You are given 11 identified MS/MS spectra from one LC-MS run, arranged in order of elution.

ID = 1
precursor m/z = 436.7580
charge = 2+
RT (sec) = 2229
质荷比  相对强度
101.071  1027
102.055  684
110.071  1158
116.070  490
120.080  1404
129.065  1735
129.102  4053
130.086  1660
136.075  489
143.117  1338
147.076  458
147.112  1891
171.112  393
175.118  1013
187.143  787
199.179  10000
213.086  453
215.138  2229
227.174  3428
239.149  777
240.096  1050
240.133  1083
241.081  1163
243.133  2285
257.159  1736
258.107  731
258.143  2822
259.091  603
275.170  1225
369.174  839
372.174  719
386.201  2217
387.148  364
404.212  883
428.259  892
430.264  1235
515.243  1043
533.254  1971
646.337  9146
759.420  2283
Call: LLLEEQK (99%)
PTMs: none
Elemental formula: C39H69N9O13
Theoretical neutral mass: 871.5015 Da
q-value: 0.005
Fragment annotation:
| m/z | ion |
|---|---|
| 101.07 | imm(Q) |
| 102.06 | imm(E) |
| 129.10 | y(1)-H2O |
| 130.09 | y(1)-NH3 |
| 147.11 | y(1) |
| 199.18 | a(2) |
| 215.14 | int(LE-CO) |
| 227.17 | b(2) |
| 240.10 | int(EQ-H2O) |
| 241.08 | int(EE-H2O) |
| 243.13 | int(LE) |
| 257.16 | y(2)-H2O |
| 258.11 | int(EQ) |
| 258.14 | y(2)-NH3 |
| 259.09 | int(EE) |
| 275.17 | y(2) |
| 372.17 | int(LEE) |
| 386.20 | y(3)-H2O |
| 387.15 | int(EEQ) |
| 404.21 | y(3) |
| 515.24 | y(4)-H2O |
| 533.25 | y(4) |
| 646.34 | y(5) |
| 759.42 | y(6) |

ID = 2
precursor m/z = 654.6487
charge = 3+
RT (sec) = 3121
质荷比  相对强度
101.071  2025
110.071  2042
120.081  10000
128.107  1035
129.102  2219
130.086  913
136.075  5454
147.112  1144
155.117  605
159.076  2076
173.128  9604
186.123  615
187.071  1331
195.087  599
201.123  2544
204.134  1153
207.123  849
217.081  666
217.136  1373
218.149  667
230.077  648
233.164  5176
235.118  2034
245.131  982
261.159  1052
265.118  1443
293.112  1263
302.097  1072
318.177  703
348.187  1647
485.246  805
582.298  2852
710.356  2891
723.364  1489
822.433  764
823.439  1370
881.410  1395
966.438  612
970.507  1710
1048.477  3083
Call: TVYEGNDNVFIGAPHGSGK (99%)
PTMs: none
Elemental formula: C86H128N24O29
Theoretical neutral mass: 1960.9279 Da
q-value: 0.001
Species: Brugia malayi
Fragment annotation:
| m/z | ion |
|---|---|
| 110.07 | imm(H) |
| 120.08 | imm(F) |
| 129.10 | y(1)-H2O |
| 130.09 | y(1)-NH3 |
| 136.08 | imm(Y) |
| 147.11 | y(1) |
| 173.13 | a(2) |
| 186.12 | y(2)-H2O |
| 195.09 | int(HG) |
| 201.12 | b(2) |
| 204.13 | y(2) |
| 207.12 | int(PH-CO) |
| 230.08 | int(ND) |
| 233.16 | int(FI-CO) |
| 235.12 | int(PH) |
| 261.16 | int(FI) |
| 265.12 | int(YE-CO) |
| 293.11 | int(YE) |
| 348.19 | y(4) |
| 485.25 | y(5) |
| 582.30 | y(6) |
| 710.36 | y(8) |
| 823.44 | y(9) |
| 881.41 | y(17)^2+ |
| 970.51 | y(10) |
Likely co-fragmented peptide: DADDAVYELNGK, charge 2, m/z 655.29; its peaks: b(2) 187.07, b(3) 302.10, y(3) 318.18, y(6) 723.36, y(7) 822.43

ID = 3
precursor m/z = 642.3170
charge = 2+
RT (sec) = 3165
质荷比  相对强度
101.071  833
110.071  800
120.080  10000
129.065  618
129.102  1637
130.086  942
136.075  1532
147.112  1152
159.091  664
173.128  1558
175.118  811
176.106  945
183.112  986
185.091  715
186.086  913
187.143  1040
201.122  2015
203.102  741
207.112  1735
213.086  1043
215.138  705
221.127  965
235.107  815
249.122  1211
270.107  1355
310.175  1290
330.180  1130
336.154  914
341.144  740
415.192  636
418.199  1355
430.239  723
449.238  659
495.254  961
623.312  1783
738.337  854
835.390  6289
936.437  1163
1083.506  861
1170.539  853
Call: ISFTPDGAGQYK (99%)
PTMs: none
Elemental formula: C58H86N14O19
Theoretical neutral mass: 1282.6194 Da
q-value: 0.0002
Species: Brugia malayi
Fragment annotation:
| m/z | ion |
|---|---|
| 101.07 | imm(Q) |
| 120.08 | imm(F) |
| 129.07 | int(GA) |
| 129.10 | y(1)-H2O |
| 130.09 | y(1)-NH3 |
| 136.08 | imm(Y) |
| 147.11 | y(1) |
| 173.13 | a(2) |
| 183.11 | b(2)-H2O |
| 185.09 | int(PD-CO) |
| 186.09 | int(GQ) |
| 201.12 | b(2) |
| 207.11 | int(SF-CO) |
| 213.09 | int(PD) |
| 221.13 | int(FT-CO) |
| 235.11 | int(SF) |
| 249.12 | int(FT) |
| 270.11 | int(PDG) |
| 310.18 | y(2) |
| 330.18 | b(3)-H2O |
| 336.15 | int(SFT) |
| 341.14 | int(PDGA) |
| 418.20 | y(8)^2+ |
| 449.24 | b(4) |
| 495.25 | y(4) |
| 623.31 | y(6) |
| 738.34 | y(7) |
| 835.39 | y(8) |
| 936.44 | y(9) |
| 1083.51 | y(10) |
| 1170.54 | y(11) |

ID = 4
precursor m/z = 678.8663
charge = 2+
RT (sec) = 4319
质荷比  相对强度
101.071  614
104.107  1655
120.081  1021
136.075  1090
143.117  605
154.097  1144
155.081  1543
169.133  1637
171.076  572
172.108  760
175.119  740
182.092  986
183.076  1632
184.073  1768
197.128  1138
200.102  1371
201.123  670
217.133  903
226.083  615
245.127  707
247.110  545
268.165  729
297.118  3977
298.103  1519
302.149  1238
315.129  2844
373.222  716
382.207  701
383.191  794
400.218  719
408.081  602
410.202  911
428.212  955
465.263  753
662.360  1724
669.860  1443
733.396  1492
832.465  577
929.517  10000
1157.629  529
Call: QADIPVAPFGVSR (99%)
PTMs: none
Elemental formula: C61H97N17O18
Theoretical neutral mass: 1355.7197 Da
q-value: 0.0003
Species: Brugia malayi
Fragment annotation:
| m/z | ion |
|---|---|
| 101.07 | a(1) |
| 120.08 | imm(F) |
| 169.13 | int(PV-CO) |
| 172.11 | a(2) |
| 175.12 | y(1) |
| 182.09 | b(2)-H2O |
| 183.08 | b(2)-NH3 |
| 197.13 | int(PV) |
| 200.10 | b(2) |
| 245.13 | y(2)-NH3 |
| 268.17 | int(PVA) |
| 297.12 | b(3)-H2O |
| 298.10 | b(3)-NH3 |
| 302.15 | int(PFG) |
| 315.13 | b(3) |
| 400.22 | a(4) |
| 410.20 | b(4)-H2O |
| 428.21 | b(4) |
| 465.26 | y(9)^2+ |
| 662.36 | y(6) |
| 669.86 | parent-H2O^2+ |
| 733.40 | y(7) |
| 832.47 | y(8) |
| 929.52 | y(9) |
| 1157.63 | y(11) |

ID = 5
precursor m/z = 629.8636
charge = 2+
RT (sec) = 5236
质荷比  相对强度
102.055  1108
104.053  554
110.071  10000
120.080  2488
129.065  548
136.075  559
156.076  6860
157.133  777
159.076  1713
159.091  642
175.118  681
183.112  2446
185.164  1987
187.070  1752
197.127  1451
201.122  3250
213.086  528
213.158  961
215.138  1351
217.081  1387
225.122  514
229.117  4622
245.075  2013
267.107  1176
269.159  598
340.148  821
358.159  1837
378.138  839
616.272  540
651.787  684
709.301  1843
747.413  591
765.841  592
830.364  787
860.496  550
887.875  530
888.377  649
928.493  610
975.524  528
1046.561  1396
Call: VLADLNTMLIR (90%)
PTMs: none
Elemental formula: C55H99N15O16S
Theoretical neutral mass: 1257.7115 Da
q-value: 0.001
Fragment annotation:
| m/z | ion |
|---|---|
| 104.05 | imm(M) |
| 175.12 | y(1) |
| 185.16 | a(2) |
| 213.16 | b(2) |
| 747.41 | y(6) |
| 860.50 | y(7) |
| 975.52 | y(8) |
| 1046.56 | y(9) |

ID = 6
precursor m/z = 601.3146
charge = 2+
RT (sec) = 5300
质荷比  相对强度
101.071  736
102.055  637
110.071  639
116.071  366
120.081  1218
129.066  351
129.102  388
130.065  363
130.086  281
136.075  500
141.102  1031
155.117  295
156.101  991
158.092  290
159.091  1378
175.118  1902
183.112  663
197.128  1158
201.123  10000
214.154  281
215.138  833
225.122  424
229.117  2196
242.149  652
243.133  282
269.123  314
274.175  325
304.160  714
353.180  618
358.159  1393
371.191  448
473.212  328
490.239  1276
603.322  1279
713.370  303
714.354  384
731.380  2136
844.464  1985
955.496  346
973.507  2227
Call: DIEIQLWER (99%)
PTMs: none
Elemental formula: C54H84N14O17
Theoretical neutral mass: 1200.6139 Da
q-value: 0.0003
Species: Brugia malayi
Fragment annotation:
| m/z | ion |
|---|---|
| 101.07 | imm(Q) |
| 102.06 | imm(E) |
| 158.09 | y(1)-NH3 |
| 159.09 | imm(W) |
| 175.12 | y(1) |
| 201.12 | a(2) |
| 214.15 | int(IQ-CO) |
| 215.14 | int(IE-CO) |
| 225.12 | int(IE-H2O) |
| 229.12 | b(2) |
| 242.15 | int(IQ) |
| 243.13 | int(IE) |
| 304.16 | y(2) |
| 353.18 | int(EIQ-H2O) |
| 358.16 | b(3) |
| 371.19 | int(EIQ) |
| 473.21 | y(3)-NH3 |
| 490.24 | y(3) |
| 603.32 | y(4) |
| 713.37 | y(5)-H2O |
| 714.35 | y(5)-NH3 |
| 731.38 | y(5) |
| 844.46 | y(6) |
| 955.50 | y(7)-H2O |
| 973.51 | y(7) |

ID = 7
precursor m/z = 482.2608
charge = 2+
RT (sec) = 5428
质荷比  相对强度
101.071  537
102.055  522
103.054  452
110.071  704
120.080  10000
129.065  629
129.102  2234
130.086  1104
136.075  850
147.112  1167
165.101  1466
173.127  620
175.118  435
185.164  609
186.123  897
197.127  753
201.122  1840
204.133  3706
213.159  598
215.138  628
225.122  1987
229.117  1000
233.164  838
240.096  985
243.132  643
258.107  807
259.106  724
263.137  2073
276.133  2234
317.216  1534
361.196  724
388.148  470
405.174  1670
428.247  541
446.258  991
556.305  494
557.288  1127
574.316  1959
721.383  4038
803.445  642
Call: (+42.01)-SIFQEIGK (99%)
PTMs: acetylation on the N-terminus
Elemental formula: C44H70N10O14
Theoretical neutral mass: 962.5073 Da
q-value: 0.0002
Species: Brugia malayi
Fragment annotation:
| m/z | ion |
|---|---|
| 101.07 | imm(Q) |
| 102.06 | a(1) |
| 120.08 | imm(F) |
| 129.10 | y(1)-H2O |
| 130.09 | y(1)-NH3 |
| 147.11 | y(1) |
| 186.12 | y(2)-H2O |
| 204.13 | y(2) |
| 215.14 | a(2) |
| 225.12 | b(2)-H2O |
| 240.10 | int(QE-H2O) |
| 243.13 | b(2) |
| 258.11 | int(QE) |
| 276.13 | int(FQ) |
| 317.22 | y(3) |
| 361.20 | y(6)^2+ |
| 405.17 | int(FQE) |
| 428.25 | y(4)-H2O |
| 446.26 | y(4) |
| 556.31 | y(5)-H2O |
| 557.29 | y(5)-NH3 |
| 574.32 | y(5) |
| 721.38 | y(6) |

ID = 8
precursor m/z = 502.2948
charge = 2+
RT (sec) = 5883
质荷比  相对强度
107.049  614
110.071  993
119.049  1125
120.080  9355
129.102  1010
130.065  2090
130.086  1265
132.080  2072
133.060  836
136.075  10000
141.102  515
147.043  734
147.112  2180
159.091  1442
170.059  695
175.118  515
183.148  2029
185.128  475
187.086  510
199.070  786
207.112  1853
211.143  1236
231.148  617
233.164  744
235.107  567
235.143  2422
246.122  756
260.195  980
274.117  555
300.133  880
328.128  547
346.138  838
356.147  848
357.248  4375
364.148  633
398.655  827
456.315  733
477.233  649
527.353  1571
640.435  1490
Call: (+42.01)-SSFLAVPLK (99%)
PTMs: acetylation on the N-terminus
Elemental formula: C48H78N10O13
Theoretical neutral mass: 1002.5750 Da
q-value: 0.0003
Species: Brugia malayi
Fragment annotation:
| m/z | ion |
|---|---|
| 120.08 | imm(F) |
| 129.10 | y(1)-H2O |
| 130.09 | y(1)-NH3 |
| 147.11 | y(1) |
| 199.07 | b(2)-H2O |
| 260.20 | y(2) |
| 346.14 | b(3)-H2O |
| 357.25 | y(3) |
| 364.15 | b(3) |
| 456.32 | y(4) |
| 477.23 | b(4) |
| 527.35 | y(5) |
| 640.44 | y(6) |

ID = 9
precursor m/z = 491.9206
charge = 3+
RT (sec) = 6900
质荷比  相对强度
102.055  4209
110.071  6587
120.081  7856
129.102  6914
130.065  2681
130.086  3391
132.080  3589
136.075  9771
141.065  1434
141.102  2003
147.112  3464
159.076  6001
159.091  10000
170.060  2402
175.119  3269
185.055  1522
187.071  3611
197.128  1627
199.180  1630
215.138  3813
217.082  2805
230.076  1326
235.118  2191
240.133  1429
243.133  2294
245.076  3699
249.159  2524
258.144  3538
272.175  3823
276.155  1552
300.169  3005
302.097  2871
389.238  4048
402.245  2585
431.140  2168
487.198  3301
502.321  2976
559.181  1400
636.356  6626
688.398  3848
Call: DADELEIWILEK (99%)
PTMs: none
Elemental formula: C67H104N14O23
Theoretical neutral mass: 1472.7399 Da
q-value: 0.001
Species: Brugia malayi
Fragment annotation:
| m/z | ion |
|---|---|
| 102.06 | imm(E) |
| 129.10 | y(1)-H2O |
| 130.09 | y(1)-NH3 |
| 147.11 | y(1) |
| 159.08 | a(2) |
| 159.09 | imm(W) |
| 187.07 | b(2) |
| 258.14 | y(2)-H2O |
| 276.16 | y(2) |
| 302.10 | b(3) |
| 389.24 | y(3) |
| 431.14 | b(4) |
| 487.20 | int(DELE) |
| 502.32 | y(4) |
| 688.40 | y(5) |

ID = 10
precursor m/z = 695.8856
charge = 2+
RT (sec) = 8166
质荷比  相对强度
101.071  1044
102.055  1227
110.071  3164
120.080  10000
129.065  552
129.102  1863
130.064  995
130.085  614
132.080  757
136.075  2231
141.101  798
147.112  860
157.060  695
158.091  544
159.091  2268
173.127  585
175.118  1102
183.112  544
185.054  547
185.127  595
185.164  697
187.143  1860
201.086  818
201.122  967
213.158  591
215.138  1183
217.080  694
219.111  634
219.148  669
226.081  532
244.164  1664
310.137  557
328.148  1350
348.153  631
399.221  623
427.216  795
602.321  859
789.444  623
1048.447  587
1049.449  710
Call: IVM(+15.99)ELFADIVPK (90%)
PTMs: oxidation on M3
Elemental formula: C65H107N13O18S
Theoretical neutral mass: 1389.7578 Da
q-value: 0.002
Fragment annotation:
| m/z | ion |
|---|---|
| 102.06 | imm(E) |
| 120.08 | imm(F) |
| 129.10 | y(1)-H2O |
| 130.09 | y(1)-NH3 |
| 147.11 | y(1) |
| 185.16 | a(2) |
| 213.16 | b(2) |
| 244.16 | y(2) |
| 399.22 | int(ADIV) |
| 602.32 | b(5) |
| 789.44 | y(7) |

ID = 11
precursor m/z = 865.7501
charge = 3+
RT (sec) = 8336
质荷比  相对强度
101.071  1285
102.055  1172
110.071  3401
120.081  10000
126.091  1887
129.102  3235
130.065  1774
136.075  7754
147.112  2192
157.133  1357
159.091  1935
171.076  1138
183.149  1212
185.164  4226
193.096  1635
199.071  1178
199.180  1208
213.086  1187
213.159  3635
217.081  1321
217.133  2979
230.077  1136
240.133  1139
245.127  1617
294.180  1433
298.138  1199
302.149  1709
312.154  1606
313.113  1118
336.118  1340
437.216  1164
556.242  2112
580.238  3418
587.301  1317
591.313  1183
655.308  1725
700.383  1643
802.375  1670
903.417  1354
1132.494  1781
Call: VLASSELPFGYDALNDTFVDM(+15.99)FK (90%)
PTMs: oxidation on M21
Elemental formula: C119H175N25O38S
Theoretical neutral mass: 2594.2251 Da
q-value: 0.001
Fragment annotation:
| m/z | ion |
|---|---|
| 102.06 | imm(E) |
| 120.08 | imm(F) |
| 129.10 | y(1)-H2O |
| 136.08 | imm(Y) |
| 147.11 | y(1) |
| 185.16 | a(2) |
| 199.07 | int(SE-H2O) |
| 213.16 | b(2) |
| 217.08 | int(SE) |
| 217.13 | int(PF-CO) |
| 230.08 | int(ND) |
| 245.13 | int(PF) |
| 294.18 | y(2) |
| 302.15 | int(PFG) |
| 336.12 | int(GYD) |
| 556.24 | y(4) |
| 580.24 | int(PFGYD) |
| 587.30 | b(6) |
| 591.31 | y(5)-CH4SO |
| 655.31 | y(5) |
| 700.38 | b(7) |
| 802.38 | y(6) |
| 903.42 | y(7) |
| 1132.49 | y(9) |

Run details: Origin (species): Brugia malayi. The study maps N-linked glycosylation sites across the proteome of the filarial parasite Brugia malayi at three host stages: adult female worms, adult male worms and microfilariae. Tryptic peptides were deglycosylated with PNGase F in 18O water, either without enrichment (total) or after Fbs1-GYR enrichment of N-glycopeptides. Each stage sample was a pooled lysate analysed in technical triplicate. Experimental condition: material: microfilariae; time: microfilariae; treatment: PNGase F deglycosylation in 18O water; extract: total tryptic peptides (no enrichment). For digestion, trypsin was used. Fragmentation was carried out by HCD, with Q Exactive as the instrument.